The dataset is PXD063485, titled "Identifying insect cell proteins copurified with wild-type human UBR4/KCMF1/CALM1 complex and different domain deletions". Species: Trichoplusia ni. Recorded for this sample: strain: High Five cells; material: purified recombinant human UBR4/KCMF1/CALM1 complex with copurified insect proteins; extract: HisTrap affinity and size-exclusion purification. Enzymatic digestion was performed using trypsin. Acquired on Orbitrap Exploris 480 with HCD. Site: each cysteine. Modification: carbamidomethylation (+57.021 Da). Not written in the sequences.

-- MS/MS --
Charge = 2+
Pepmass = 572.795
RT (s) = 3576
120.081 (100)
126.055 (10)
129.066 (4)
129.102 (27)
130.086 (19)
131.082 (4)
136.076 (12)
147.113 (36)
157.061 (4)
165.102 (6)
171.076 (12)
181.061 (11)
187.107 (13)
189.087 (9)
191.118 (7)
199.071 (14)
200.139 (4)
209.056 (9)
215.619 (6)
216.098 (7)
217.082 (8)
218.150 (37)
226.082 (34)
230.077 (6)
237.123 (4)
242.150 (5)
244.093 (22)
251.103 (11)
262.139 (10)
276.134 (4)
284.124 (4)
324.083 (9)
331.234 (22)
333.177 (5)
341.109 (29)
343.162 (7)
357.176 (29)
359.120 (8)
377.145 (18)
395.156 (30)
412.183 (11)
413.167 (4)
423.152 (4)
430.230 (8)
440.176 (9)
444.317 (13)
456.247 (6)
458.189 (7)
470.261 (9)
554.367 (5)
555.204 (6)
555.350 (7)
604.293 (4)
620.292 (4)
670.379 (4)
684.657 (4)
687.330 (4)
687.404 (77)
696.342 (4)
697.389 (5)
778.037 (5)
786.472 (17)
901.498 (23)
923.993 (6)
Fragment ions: y(1)-H2O at 129.102, y(1)-NH3 at 130.086, y(1) at 147.113, y(2)-H2O at 200.139, a(2) at 216.098, y(2) at 218.150, b(2)-H2O at 226.082, ND internal at 230.077, QL internal at 242.150, b(2) at 244.093, y(3) at 331.234, b(3)-H2O at 341.109, VDQ internal at 343.162, DQL internal at 357.176, b(3) at 359.120, b(4)-H2O at 440.176, y(4) at 444.317, VDQL internal at 456.247, b(4) at 458.189, DQLL internal at 470.261, b(5)-H2O at 555.204, y(5)-NH3 at 555.350, y(6)-NH3 at 670.379, y(6) at 687.404, y(7) at 786.472, y(8) at 901.498
Proposed peptides:
  ENDVDQLLAK (high)
Modified residues: none; Elemental formula: C48H81N13O19; Matched intensity: 55%; Protein: Protein alan shepard (LOC113498558, A0A7E5W1L4); Protein positions: 269-278; Species: Trichoplusia ni; Observed mass: 1143.575 Da; Order not shown by the fragments: E1-N2, D5-Q6